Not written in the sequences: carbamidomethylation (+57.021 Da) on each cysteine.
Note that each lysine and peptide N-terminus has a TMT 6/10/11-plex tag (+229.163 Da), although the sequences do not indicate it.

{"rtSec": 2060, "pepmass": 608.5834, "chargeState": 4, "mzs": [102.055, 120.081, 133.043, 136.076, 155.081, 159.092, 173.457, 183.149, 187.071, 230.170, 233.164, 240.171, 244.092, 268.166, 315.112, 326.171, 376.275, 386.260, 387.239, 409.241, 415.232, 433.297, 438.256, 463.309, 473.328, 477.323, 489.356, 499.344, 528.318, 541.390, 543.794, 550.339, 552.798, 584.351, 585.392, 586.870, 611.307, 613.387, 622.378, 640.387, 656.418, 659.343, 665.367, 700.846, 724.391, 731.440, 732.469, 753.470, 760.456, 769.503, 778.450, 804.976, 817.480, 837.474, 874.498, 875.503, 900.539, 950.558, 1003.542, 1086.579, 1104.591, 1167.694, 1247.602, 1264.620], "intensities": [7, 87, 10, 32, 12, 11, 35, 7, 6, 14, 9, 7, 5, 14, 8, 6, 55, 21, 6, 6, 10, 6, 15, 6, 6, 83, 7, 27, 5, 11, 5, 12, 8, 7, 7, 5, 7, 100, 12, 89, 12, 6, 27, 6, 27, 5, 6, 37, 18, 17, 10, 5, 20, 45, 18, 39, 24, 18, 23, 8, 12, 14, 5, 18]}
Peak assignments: 376.275 [y1 +K], 477.323 [y2 +T], 640.387 [y3 +Y], 753.470 [y4 +L], 900.539 [y5 +F], 1167.694 [y8 +PGL], 584.351 [y8++], 386.260 [b2 +GV], 499.344 [b3 +L], 613.387 [b4 +N], 760.456 [b5 +F], 817.480 [b6 +G], 874.498 [b7 +G], 1003.542 [b8 +E], 1104.591 [b9 +T], 1264.620 [b10 +C], 622.378 [y3-H2O], 1086.579 [b9-H2O], 1247.602 [b10-NH3], 585.392 [a4], 155.081 [internal PG], 187.071 [internal GE], 244.092 [internal GGE], 268.166 [internal PGL], 315.112 [internal CPG], 415.232 [internal PGLF], 528.318 [internal PGLFL], 102.055 [imm(E)], 120.081 [imm(F)], 133.043 [imm(C(cam))], 136.076 [imm(Y)], 230.170 [whole tag]
Peptide call: GVLNFGGETCPGLFLYTK [0.99]
Calculated monoisotopic mass: 2430.3023 Da; Matched intensity: 67%; Species: Homo sapiens; Stretches of unproven order: G1-V2, P11-L13

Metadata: The biological source of the sample is Homo sapiens. Conditions of this sample: material: sperm from semen; clinical group: normal. The proteins were cleaved with trypsin. Precursors were fragmented using HCD; instrument: Orbitrap Fusion.